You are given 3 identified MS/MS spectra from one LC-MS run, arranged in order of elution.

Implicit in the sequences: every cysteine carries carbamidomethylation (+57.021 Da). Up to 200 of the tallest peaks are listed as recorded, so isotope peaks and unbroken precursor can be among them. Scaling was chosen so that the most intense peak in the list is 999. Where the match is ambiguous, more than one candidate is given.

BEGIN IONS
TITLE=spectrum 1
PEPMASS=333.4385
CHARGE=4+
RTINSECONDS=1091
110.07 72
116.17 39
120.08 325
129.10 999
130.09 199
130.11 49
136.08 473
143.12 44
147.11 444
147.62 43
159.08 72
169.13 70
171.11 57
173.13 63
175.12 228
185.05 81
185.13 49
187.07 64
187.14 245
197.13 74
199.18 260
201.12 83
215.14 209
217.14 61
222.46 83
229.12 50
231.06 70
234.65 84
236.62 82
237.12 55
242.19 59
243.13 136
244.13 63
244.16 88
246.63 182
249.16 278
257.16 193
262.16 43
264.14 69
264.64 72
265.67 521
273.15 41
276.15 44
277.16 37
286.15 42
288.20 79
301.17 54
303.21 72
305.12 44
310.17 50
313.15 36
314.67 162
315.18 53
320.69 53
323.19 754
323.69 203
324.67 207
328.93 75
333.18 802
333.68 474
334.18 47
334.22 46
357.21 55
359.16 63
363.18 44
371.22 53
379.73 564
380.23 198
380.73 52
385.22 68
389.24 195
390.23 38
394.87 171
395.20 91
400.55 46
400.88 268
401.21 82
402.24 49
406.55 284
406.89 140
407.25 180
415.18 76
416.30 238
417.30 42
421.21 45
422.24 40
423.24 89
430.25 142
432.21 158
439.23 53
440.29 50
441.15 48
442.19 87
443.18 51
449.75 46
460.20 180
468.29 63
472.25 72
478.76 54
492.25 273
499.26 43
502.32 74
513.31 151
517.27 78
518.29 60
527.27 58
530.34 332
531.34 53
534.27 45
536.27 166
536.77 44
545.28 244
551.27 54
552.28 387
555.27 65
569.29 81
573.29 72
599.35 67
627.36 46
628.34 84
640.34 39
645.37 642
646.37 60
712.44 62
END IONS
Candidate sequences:
1) LKDDTLDNLRK [0.99]
Bond coverage: 10 of 10; Organism: Psylliodes chrysocephalus; Order not shown by the fragments: none
Labelled peaks:
129.10: y1-H2O
130.09: y1-NH3
130.11: y1-H2O isotope
147.11: y1
187.14: int. TL-CO
197.13: int. TL-H2O
201.12: int. LD-CO
215.14: int. TL
229.12: int. LD
231.06: int. DD
236.62: b4^2
242.19: b2
257.16: y4-NH3^2
265.67: y4^2
303.21: y2
314.67: y5-NH3^2
315.18: y5-NH3^2 isotope
323.19: y5^2
323.69: y5^2 isotope
328.93: prec-H2O^4
357.21: b3
359.16: int. KDD
371.22: y6-NH3^2
379.73: y6^2
380.23: y6^2 isotope
380.73: y6^2 2nd isotope
406.55: y10^3
406.89: y10^3 isotope
416.30: y3
417.30: y3 isotope
430.25: y7^2
460.20: int. KDDT
472.25: b4
478.76: y8-H2O^2
499.26: int. DNLR
513.31: y4-NH3
530.34: y4
531.34: y4 isotope
536.27: y9-H2O^2
536.77: y9-H2O^2 isotope
545.28: y9^2
555.27: b5-H2O
573.29: b5
627.36: y5-H2O
628.34: y5-NH3
645.37: y5
646.37: y5 isotope

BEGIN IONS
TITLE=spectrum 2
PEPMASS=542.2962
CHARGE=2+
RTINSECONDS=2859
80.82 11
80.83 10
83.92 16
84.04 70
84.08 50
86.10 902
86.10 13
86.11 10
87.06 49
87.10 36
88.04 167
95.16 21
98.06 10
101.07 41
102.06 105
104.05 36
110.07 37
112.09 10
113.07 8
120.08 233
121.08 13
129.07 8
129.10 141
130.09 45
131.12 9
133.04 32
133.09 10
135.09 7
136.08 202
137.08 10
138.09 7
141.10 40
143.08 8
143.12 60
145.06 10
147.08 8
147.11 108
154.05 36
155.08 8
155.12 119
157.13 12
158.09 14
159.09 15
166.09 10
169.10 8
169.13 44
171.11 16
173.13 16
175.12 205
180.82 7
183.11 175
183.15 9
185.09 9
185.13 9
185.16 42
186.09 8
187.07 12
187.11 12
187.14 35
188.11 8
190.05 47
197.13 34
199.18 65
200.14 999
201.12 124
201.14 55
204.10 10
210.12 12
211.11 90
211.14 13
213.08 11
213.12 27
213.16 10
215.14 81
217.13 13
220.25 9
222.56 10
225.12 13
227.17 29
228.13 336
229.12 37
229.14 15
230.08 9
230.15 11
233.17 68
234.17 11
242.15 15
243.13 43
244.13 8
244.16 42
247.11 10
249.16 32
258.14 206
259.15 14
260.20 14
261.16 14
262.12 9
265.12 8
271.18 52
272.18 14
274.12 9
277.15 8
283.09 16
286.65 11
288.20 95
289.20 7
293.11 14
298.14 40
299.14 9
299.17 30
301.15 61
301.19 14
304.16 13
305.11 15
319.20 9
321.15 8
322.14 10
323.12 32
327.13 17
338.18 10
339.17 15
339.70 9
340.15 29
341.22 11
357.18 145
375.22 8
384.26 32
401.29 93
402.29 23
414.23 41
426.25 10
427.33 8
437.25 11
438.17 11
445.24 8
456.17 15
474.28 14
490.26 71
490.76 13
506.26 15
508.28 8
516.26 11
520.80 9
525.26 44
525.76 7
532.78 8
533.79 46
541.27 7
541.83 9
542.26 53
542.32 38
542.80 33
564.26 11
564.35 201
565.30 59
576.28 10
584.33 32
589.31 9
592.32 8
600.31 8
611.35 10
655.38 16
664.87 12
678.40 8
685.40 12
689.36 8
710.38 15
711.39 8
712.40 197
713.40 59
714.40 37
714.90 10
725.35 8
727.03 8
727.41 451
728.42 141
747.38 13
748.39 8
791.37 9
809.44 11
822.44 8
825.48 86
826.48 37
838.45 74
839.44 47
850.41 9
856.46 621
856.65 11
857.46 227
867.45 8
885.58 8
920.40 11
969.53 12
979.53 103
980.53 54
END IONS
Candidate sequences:
1) NLEYYILR [0.99]
Bond coverage: 6 of 7; Organism: Psylliodes chrysocephalus; Order not shown by the fragments: N1-L2
Labelled peaks:
84.04: imm(E-H2O)
86.10: imm(L/I)
87.06: a1
102.06: imm(E)
112.09: imm(R-NH3)
136.08: imm(Y)
137.08: imm(Y) isotope
158.09: y1-NH3
175.12: y1
199.18: int. IL-CO
200.14: a2
201.14: a2 isotope
210.12: b2-H2O
211.11: b2-NH3
215.14: int. LE-CO
225.12: int. LE-H2O
227.17: int. IL
228.13: b2
229.14: b2 isotope
243.13: int. LE
244.13: int. LE isotope
249.16: int. YI-CO
265.12: int. EY-CO
271.18: y2-NH3
272.18: y2-NH3 isotope
277.15: int. YI
288.20: y2
289.20: y2 isotope
293.11: int. EY
299.14: int. YY-CO
327.13: int. YY
339.17: b3-H2O
340.15: b3-NH3
357.18: b3
384.26: y3-NH3
401.29: y3
402.29: y3 isotope
438.17: int. EYY-H2O
456.17: int. EYY
564.35: y4
710.38: y5-NH3
711.39: y5-NH3 isotope
727.41: y5
728.42: y5 isotope
838.45: y6-H2O
856.46: y6
857.46: y6 isotope

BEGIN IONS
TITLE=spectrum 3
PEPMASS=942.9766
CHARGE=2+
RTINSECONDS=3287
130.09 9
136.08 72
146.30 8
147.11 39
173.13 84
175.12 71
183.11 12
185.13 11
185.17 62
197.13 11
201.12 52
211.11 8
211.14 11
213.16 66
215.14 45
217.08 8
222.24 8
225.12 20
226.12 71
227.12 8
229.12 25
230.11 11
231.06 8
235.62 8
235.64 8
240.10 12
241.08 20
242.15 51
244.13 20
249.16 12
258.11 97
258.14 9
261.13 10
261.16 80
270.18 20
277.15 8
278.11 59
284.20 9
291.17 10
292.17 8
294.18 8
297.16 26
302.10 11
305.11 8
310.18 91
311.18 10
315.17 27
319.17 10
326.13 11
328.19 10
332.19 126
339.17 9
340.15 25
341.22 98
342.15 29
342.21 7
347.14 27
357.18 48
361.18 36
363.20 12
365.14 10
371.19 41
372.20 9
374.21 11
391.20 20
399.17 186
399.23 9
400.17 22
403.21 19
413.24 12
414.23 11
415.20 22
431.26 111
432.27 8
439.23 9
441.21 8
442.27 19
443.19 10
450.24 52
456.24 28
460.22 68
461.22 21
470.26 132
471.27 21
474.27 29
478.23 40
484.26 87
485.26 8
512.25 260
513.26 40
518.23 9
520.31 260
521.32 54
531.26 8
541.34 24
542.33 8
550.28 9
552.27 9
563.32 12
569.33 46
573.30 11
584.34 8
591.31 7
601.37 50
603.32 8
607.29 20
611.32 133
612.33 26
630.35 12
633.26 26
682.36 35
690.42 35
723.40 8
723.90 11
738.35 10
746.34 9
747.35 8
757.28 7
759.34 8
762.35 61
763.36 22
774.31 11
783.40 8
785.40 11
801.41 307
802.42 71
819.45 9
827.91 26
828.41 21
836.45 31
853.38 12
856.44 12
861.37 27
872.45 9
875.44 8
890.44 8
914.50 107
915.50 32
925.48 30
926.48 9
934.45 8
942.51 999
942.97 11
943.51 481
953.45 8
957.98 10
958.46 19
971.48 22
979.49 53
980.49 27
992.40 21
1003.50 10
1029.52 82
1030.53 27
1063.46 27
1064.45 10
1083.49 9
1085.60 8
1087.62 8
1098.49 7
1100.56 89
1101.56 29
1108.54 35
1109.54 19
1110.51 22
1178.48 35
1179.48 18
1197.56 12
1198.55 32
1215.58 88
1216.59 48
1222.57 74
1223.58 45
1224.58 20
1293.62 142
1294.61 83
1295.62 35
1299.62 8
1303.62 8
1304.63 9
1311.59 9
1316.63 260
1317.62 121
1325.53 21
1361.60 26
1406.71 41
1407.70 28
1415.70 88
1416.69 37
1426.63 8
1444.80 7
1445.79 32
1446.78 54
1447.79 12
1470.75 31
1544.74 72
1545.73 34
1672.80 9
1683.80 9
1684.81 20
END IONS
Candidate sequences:
1) VLQEVTDADIPTELADR [0.90]
Bond coverage: 13 of 16; Organism: Psylliodes chrysocephalus; Order not shown by the fragments: V1-L2, P11-T12, A15-D16
Labelled peaks:
175.12: y1
185.17: a2
213.16: b2
302.10: int. DAD
339.17: int. QEV-H2O
341.22: b3
357.18: int. QEV
361.18: y3
371.19: int. LQE
372.20: int. LQE isotope
442.27: a4
470.26: b4
471.27: b4 isotope
474.27: y4
541.34: a5
569.33: b5
603.32: y5
783.40: y7-H2O
785.40: b7
801.41: y7
802.42: y7 isotope
827.91: y15-H2O^2
828.41: y15-H2O^2 isotope
856.44: b8
914.50: y8
915.50: y8 isotope
1029.52: y9
1030.53: y9 isotope
1100.56: y10
1101.56: y10 isotope
1215.58: y11
1216.59: y11 isotope
1316.63: y12
1317.62: y12 isotope
1415.70: y13
1544.74: y14
1672.80: y15
Looks chimeric with: SIGGYIANECEGLPIYK/2 at m/z 942.47, with y1 147.11, b2 201.12, y2 310.18, b4 315.17, b5 478.23, y4 520.31, b6 591.31, y6 690.42, y8 979.49, y9 1108.54, y10 1222.57, y11 1293.62, y15 1683.80

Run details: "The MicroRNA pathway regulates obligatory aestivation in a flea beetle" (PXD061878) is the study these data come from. The biological material was derived from Psylliodes chrysocephalus. Experimental condition: material: whole body, adult females (pool of 4). Protein cleavage by trypsin. Mass spectrometer: Q Exactive. Fragmentation method: HCD.